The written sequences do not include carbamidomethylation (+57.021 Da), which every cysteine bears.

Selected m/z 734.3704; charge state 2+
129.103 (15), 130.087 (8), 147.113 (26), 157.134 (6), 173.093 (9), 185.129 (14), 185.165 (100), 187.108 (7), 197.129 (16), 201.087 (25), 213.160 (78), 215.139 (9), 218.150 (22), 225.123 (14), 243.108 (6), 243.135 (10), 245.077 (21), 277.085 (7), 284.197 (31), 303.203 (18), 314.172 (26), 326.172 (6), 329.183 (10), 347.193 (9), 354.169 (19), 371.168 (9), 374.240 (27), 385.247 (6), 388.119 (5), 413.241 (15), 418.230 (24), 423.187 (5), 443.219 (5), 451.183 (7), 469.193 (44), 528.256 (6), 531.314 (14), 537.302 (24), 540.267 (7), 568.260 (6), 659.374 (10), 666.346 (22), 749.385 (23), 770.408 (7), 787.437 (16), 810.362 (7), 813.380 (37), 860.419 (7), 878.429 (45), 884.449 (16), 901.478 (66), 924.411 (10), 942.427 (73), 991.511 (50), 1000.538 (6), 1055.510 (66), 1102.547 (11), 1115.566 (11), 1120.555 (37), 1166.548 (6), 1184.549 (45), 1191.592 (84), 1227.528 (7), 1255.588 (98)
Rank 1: VLAELEM(+15.99)EYAGVK (confident)
Mods: oxidation on M7
Molecular formula: C65H106N14O22S
Calculated monoisotopic mass: 1466.7327 Da
Precursor mass error: -4.4 ppm
Cleavages seen: 10 of 12
Species: Trichoplusia ni
Order taken from the database: V1-L2, G11-V12
Peak assignments: 147.11 y1 | 303.20 y3 | 374.24 y4 | 537.30 y5 | 666.35 y6 | 813.38 y7 | 942.43 y8 | 1055.51 y9 | 528.26 y9++ | 1184.55 y10 | 1255.59 y11 | 213.16 b2 | 284.20 b3 | 413.24 b4 | 129.10 y1-H2O | 130.09 y1-NH3 | 749.39 y7-CH4SO | 878.43 y8-CH4SO | 924.41 y8-H2O | 991.51 y9-CH4SO | 1120.56 y10-CH4SO | 1166.55 y10-H2O | 1191.59 y11-CH4SO | 185.17 a2 | 385.25 a4 | 157.13 internal LA-CO | 173.09 internal AE-CO | 185.13 internal LA | 201.09 internal AE | 215.14 internal EL-CO | 225.12 internal EL-H2O | 243.14 internal EL | 277.09 internal EM(+15.99) | 314.17 internal LAE

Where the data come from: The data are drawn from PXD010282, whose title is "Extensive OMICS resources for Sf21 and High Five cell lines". Organisms in this study: Spodoptera frugiperda and Trichoplusia ni. The proteins had been digested by trypsin. The software merged each recognised isotope cluster into one peak at charge 1.